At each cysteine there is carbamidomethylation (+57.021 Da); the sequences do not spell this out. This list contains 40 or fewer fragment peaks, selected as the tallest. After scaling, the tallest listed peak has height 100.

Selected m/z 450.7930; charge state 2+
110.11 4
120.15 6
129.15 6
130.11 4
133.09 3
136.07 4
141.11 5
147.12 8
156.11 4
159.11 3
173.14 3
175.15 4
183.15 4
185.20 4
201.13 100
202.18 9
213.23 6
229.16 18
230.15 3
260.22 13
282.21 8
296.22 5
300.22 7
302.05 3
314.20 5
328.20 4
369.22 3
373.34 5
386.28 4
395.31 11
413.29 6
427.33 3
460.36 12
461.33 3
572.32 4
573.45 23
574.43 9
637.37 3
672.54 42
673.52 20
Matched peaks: y1 +K = 147.12, y2 +I = 260.22, y3 +I = 373.34, y4 +S = 460.36, y5 +L = 573.45, y6 +V = 672.54, b2 +DI = 229.16, b3 +V = 328.20, y1-H2O = 129.15, a2 = 201.13, a3 = 300.22, a4 = 413.29, y4 13C = 461.33, y5 13C = 574.43, y6 13C = 673.52
Proposed peptide: DIVLSIIK
Match confidence: 99%
Also possible: none
Modifications: none | Calculated mass: 899.5692 Da | Matched intensity: 71% | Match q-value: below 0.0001 | Source protein: 3-isopropylmalate dehydratase (Nmar_0422, A9A5B9) | Residues: 184-191 | Protein's organism: Nitrosopumilus maritimus | Measured neutral mass: 899.571 Da

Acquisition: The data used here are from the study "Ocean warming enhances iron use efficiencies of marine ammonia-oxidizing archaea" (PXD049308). The analysed material came from Nitrosopumilus maritimus SCM1. The sample: strain: SCM1; material: whole cells; medium: trace metal clean medium with 1 mM ammonia. Cleavage enzyme: trypsin. The spectra were recorded on Orbitrap Fusion. Expect fragment mass errors of up to 0.5 m/z.